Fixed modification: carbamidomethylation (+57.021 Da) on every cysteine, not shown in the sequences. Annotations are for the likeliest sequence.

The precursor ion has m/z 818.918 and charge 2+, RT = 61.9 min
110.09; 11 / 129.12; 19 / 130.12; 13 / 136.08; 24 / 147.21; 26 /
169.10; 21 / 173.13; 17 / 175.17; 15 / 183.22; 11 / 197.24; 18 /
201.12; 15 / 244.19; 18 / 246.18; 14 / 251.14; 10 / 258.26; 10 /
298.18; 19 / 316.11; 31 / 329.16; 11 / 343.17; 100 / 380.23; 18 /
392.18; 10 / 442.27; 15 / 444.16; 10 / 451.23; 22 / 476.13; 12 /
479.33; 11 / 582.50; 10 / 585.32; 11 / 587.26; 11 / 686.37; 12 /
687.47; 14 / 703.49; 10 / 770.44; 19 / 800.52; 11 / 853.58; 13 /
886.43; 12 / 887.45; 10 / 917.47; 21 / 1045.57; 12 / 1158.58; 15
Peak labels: 343.17 y3; 316.11 b3; 147.21 y1; 136.08 Imm-Y; 451.23 a4; 917.47 y8; 129.12 y1-H2O; 298.18 b3-H2O; 770.44 y7; 173.13 a2; 442.27 y4; 1158.58 y10; 201.12 b2; 246.18 y2; 1045.57 y9; 479.33 b4; 183.22 b2-H2O; 585.32 y5
Match: VTDYLQM[+15.9949]GQE[+14.0157]VPVK
Confidence: 90%
Other possibilities: -
PTMs: oxidation on M7 and methylation on E10; Chemical formula: C72H117N17O24S; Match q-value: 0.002; Stretches of unproven order: V1-T2, G8-Q9

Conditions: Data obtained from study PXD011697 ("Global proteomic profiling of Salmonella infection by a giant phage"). Organism of origin: Salmonella phage SPN3US. Digestion: trypsin. Acquisition was done on Orbitrap Fusion Lumos. Fragment tolerance: 0.5 m/z.